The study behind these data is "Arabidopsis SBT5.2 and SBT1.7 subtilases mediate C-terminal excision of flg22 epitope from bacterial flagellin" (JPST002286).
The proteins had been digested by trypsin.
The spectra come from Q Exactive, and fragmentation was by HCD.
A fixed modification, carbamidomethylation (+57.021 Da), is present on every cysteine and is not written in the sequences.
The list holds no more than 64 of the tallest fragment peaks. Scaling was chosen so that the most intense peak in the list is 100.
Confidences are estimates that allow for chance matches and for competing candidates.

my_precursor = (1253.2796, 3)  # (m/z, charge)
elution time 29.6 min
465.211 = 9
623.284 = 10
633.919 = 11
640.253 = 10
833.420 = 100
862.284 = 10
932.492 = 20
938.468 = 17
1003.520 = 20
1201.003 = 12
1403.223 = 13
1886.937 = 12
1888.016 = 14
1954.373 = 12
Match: RYSTTITDLM(ox)NVNAM(ox)GAPDVSSGDILAVPLSACASK
Confidence: low, 60%
Close rivals: none of these - low, 40%
Precursor neutral mass: 3756.817 Da
What each peak is: [(465.211, "y(4)"), (623.284, "y(6)"), (833.420, "y(8)"), (932.492, "y(9)"), (1003.520, "y(10)"), (1886.937, "y(19)"), (938.468, "b(8)")]